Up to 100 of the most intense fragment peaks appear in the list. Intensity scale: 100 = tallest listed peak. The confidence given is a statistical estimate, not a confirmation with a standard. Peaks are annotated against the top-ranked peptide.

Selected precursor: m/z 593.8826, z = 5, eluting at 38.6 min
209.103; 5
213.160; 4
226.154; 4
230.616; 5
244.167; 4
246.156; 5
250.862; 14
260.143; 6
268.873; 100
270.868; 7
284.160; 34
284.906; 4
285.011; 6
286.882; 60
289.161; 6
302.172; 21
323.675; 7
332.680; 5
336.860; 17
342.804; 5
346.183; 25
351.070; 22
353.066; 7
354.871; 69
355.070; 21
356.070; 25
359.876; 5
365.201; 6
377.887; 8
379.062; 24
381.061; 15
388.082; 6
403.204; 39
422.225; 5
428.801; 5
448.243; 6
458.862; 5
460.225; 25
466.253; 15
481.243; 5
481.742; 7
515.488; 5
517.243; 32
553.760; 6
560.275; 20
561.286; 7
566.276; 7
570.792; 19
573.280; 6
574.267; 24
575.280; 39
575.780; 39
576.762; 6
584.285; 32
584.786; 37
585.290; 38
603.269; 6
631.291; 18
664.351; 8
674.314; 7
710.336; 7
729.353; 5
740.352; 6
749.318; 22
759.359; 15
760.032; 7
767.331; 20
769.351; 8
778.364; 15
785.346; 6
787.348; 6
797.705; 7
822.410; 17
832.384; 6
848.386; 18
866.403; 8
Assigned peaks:
  403.204 y5
  517.243 y7
  460.225 y6
  346.183 y4
  574.267 y8
  631.291 y9
  759.359 b24^3
  778.364 b25^3
  466.253 b4
  664.351 b6
  323.675 b6-18^2
  365.201 b3
  740.352 b23^3
  289.161 y3
  448.243 b4-18
  230.616 y6^2
  332.680 b6^2
Putative peptide: RAHTPTPGIYM[+15.9949]GRPTHSGGGGGGGGGGGGGGGGR via the M+2 peak, likely, 65% / RAHTPTP[+15.9949]GIYMGRPTHSGGGGGGGGGGGGGGGGR via the M+2 peak, long shot, 20%
Too few site-determining ions to place the modification firmly.
Protein's organism: Homo sapiens | Observed mass: 2964.377 Da (M+2 peak)

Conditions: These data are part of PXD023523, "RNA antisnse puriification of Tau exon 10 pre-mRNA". The sample was prepared from Homo sapiens. Sample conditions: strain: SH-SY5Y; material: cells; genotype: stably expressing Tau minigene; treatment: Tau minigene pre-mRNA probe pull-down; extract: RNA antisense purification after UV crosslinking. Proteolysis was carried out with trypsin. Instrument and fragmentation method: Q Exactive HF, HCD.